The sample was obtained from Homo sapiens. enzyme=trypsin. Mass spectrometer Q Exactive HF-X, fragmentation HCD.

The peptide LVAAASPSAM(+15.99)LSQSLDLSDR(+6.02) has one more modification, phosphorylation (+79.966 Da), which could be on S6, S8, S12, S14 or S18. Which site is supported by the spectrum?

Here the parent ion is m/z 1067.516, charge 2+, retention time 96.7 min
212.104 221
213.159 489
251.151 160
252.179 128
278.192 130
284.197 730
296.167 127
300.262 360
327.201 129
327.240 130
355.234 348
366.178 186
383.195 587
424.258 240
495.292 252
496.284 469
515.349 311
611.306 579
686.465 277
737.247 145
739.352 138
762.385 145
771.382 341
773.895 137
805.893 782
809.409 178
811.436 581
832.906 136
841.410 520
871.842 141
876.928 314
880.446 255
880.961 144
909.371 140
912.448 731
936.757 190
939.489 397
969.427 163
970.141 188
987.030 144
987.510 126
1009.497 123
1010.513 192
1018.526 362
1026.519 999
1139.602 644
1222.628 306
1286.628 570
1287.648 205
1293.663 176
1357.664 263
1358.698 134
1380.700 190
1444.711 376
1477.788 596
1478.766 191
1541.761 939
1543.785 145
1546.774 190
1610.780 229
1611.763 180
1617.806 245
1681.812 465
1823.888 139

A modification at S6 accounts for y14++ at 771.382, y13 at 1444.711 and y14 at 1541.761, whereas one at S8 does not. With the modification on S6 there is a fit to y9 at 1026.519, y10 at 1139.602 and y14 at 1541.761; with it on S12 there is not. There is a fit between y9 at 1026.519, y10 at 1139.602 and y14 at 1541.761 and S6, and none between y9 at 1026.519, y10 at 1139.602 and y14 at 1541.761 and S14. The site is S6, that is, LVAAAS(+79.97)PSAM(+15.99)LSQSLDLSDR(+6.02).

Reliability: 0.99
Fragment annotation: 296.17 [y2 +DR(+6.02)], 383.20 [y3 +S], 496.28 [y4 +L], 611.31 [y5 +D], 811.44 [y7 +SL], 939.49 [y8 +Q], 1026.52 [y9 +S], 1139.60 [y10 +L], 1286.63 [y11 +M(+15.99)], 1357.66 [y12 +A], 1444.71 [y13 +S], 1541.76 [y14 +P], 771.38 [y14++], 213.16 [b2 +LV], 284.20 [b3 +A], 355.23 [b4 +A], 366.18 [y3-NH3], 1009.50 [y9-NH3], 1380.70 [y13-CH4SO], 762.39 [y14-H2O++], 1610.78 [y15-H3PO4], 805.89 [y15-H3PO4++], 1681.81 [y16-H3PO4], 841.41 [y16-H3PO4++], 876.93 [y17-H3PO4++], 1823.89 [y18-H3PO4], 912.45 [y18-H3PO4++], 495.29 [b6-H3PO4], 327.24 [a4], 1018.53 [p-H3PO4++]